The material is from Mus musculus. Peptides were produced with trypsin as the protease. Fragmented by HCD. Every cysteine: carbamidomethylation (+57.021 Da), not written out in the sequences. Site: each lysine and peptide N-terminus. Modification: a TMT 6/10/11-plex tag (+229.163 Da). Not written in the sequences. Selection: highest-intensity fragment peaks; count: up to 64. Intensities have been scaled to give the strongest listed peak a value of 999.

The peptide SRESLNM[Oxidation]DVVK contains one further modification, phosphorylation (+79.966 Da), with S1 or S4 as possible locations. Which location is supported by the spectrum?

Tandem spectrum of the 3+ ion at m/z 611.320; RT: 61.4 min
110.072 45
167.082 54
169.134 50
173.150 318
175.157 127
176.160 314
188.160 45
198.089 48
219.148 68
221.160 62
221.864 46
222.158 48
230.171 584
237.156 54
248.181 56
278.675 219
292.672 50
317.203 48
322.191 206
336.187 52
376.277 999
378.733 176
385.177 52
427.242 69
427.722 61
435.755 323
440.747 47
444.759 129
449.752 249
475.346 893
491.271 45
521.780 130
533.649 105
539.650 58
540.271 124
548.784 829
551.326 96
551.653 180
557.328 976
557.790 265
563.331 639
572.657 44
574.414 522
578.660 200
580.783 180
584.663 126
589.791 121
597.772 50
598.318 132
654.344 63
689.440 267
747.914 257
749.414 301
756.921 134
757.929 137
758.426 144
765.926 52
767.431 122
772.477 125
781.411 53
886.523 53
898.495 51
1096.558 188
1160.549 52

On the basis of b(2)++ at 237.156 and b(1) at 317.203, the site that fits is S4, not S1. The modified residue is S4: SRES[Phospho]LNM[Oxidation]DVVK.

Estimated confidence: probable, 95%
Peak annotations: 376.28 (y(1)), 475.35 (y(2)), 574.41 (y(3)), 689.44 (y(4)), 317.20 (b(1)), 237.16 (b(2)++), 385.18 (b(4)++), 772.48 (y(5)-CH4SO), 886.52 (y(6)-CH4SO), 292.67 (b(3)-H2O++), 336.19 (b(4)-H3PO4++), 898.50 (b(6)-H3PO4), 449.75 (b(6)-H3PO4++), 1160.55 (b(8)-H3PO4), 580.78 (b(8)-H3PO4++), 578.66 (precursor-H3PO4+++), 230.17 (tag ion)